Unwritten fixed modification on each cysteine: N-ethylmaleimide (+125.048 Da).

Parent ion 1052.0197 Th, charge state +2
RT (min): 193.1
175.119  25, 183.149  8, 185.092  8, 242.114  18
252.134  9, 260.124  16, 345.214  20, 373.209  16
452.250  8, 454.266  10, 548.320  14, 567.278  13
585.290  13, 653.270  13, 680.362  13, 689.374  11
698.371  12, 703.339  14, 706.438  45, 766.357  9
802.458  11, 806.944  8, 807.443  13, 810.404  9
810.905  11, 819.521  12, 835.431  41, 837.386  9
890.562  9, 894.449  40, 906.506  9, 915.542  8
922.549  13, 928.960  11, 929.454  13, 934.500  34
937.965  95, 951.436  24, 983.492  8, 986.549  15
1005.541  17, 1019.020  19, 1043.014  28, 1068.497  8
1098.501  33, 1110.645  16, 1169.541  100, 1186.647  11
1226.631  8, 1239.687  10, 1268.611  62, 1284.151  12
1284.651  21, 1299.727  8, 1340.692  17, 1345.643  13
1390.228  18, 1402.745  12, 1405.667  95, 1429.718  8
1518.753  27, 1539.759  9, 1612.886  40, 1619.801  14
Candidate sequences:
1) LDSPATLHVAFNALSCYR - 0.99
Error: -0.3 ppm
Bonds covered: 13 of 17
Protein: E1 ubiquitin-activating enzyme (Uba1, Q8T0L3)
Organism: Drosophila melanogaster
Fragment ions: y1 = 175.12 | y4 = 653.27 | y5 = 766.36 | y6 = 837.39 | y7 = 951.44 | y8 = 1098.50 | y9 = 1169.54 | y10 = 1268.61 | y11 = 1405.67 | y11^2 = 703.34 | y12 = 1518.75 | y13 = 1619.80 | y13^2 = 810.40 | y15^2 = 894.45 | y16^2 = 937.97 | b6 = 585.29 | b7 = 698.37 | b8 = 835.43 | b9 = 934.50 | b10 = 1005.54 | y16-H2O^2 = 928.96 | y16-NH3^2 = 929.45 | b6-H2O = 567.28 | b7-H2O = 680.36 | a9 = 906.51 | prec-H2O^2 = 1043.01 | internal SP = 185.09 | y13^2 M+1 = 810.91

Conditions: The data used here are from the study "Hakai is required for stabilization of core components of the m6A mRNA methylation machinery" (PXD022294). The material is from Drosophila melanogaster. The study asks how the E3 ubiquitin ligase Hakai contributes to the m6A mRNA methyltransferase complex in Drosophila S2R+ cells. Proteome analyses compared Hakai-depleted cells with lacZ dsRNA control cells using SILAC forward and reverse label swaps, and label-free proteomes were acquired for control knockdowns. Conditions of this sample: strain: S2R+; material: cells; genotype: control knockdown (lacZ dsRNA). Peptides were generated by digestion with trypsin. Acquired on Q Exactive Plus with HCD.